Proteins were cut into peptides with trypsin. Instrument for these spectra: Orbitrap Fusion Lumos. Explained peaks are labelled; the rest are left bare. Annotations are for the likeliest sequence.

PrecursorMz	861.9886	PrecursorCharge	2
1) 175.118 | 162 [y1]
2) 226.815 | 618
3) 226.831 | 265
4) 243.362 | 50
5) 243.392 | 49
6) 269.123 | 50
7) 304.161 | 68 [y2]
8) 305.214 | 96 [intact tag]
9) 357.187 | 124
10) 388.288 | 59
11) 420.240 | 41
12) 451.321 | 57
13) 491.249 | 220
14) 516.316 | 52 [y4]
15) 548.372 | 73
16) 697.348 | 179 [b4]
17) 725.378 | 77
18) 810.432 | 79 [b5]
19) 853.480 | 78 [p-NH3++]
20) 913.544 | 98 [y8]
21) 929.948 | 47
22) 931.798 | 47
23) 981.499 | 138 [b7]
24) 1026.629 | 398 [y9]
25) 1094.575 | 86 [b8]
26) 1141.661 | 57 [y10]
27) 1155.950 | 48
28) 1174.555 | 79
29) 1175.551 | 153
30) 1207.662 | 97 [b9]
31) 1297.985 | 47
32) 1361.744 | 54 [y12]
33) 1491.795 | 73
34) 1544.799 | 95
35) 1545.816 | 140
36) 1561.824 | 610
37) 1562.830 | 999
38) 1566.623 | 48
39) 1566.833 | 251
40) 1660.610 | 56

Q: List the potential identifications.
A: [TMTpro]-GGYDINGLILVER
Confidence: 0.99

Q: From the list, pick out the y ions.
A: y1, y2, y4, y8, y9, y10 and y12.